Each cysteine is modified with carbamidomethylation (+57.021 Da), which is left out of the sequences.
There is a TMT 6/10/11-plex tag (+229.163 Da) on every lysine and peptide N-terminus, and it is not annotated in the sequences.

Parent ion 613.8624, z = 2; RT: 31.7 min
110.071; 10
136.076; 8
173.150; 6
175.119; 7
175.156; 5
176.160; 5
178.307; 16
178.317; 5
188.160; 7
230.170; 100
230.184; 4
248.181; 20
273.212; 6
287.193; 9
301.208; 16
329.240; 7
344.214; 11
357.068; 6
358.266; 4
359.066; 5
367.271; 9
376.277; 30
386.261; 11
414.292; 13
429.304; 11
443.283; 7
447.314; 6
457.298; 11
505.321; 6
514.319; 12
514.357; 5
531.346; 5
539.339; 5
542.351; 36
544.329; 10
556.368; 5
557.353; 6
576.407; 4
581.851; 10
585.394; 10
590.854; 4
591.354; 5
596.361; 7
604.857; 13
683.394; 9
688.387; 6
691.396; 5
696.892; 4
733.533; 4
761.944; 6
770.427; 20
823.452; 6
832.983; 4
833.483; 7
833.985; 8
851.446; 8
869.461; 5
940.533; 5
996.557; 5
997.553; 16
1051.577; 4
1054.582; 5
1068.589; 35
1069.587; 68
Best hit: GGLSSGYK (possible) or GGISSGYK (possible)
I/L variants: identical fragment masses.
Peak annotations for the first candidate:
mz,ion
376.277,y1
539.339,y2
596.361,y3
683.394,y4
770.427,y5
940.533,y7
287.193,b1
344.214,b2
457.298,b3
544.329,b4
688.387,b6
851.446,b7
358.266,y1-H2O
429.304,a3
823.452,a7
604.857,precursor-H2O++
136.076,imm Y
230.170,tag ion

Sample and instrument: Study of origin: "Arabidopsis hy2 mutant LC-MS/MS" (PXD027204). The sample derives from Arabidopsis thaliana. Conditions of this sample: strain: Col-4; material: seedlings; genotype: wild type; medium: half-strength Murashige and Skoog, 1% sucrose, agar; fraction: 5. enzyme=trypsin. The fragmentation method was HCD, and the measurements were made on Orbitrap Fusion Lumos.